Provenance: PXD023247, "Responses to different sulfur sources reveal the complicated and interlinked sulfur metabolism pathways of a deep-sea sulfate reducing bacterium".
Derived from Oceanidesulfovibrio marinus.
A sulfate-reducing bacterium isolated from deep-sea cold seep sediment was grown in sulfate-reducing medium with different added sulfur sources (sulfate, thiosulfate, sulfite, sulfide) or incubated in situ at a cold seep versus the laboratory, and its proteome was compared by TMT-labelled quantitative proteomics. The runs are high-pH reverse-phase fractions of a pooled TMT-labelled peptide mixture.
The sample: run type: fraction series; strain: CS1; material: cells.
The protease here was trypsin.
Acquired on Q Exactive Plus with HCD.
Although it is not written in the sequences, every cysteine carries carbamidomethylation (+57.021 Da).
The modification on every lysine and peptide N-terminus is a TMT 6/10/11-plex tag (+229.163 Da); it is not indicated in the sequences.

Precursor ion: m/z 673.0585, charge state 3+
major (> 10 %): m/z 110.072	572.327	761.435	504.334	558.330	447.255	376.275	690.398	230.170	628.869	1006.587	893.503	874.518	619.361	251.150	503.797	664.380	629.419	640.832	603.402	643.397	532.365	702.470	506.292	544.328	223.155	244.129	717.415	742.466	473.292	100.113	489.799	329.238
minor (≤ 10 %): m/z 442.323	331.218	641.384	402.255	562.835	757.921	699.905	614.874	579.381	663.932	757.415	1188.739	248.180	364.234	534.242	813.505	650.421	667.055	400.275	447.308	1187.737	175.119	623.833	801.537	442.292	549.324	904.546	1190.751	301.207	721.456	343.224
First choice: VLHAAGDLHLAADGAK
Confidence in the match: very high
Could also be: n/a
Modifications: only the fixed ones | Intensity explained: 68% | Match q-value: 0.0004 | Measured neutral mass: 2016.154 Da
Peak identities: {"110.072": "imm H", "572.327": "b9(2+)", "761.435": "y6", "504.334": "y3", "447.255": "b7(2+)", "376.275": "y1", "690.398": "y5", "230.170": "tag ion", "628.869": "b10(2+)", "1006.587": "b8", "893.503": "b7", "874.518": "y7", "619.361": "y4", "251.150": "internal-LH", "503.797": "b8(2+)", "506.292": "y8(2+)", "223.155": "internal-LH-CO", "329.238": "b1", "442.323": "b2", "562.835": "y9(2+)", "757.921": "b13(2+) iso1", "699.905": "b12(2+)", "579.381": "b3", "757.415": "b13(2+)", "364.234": "internal-LHL", "650.421": "b4", "667.055": "p-H2O(3+)", "447.308": "y2", "721.456": "b5"}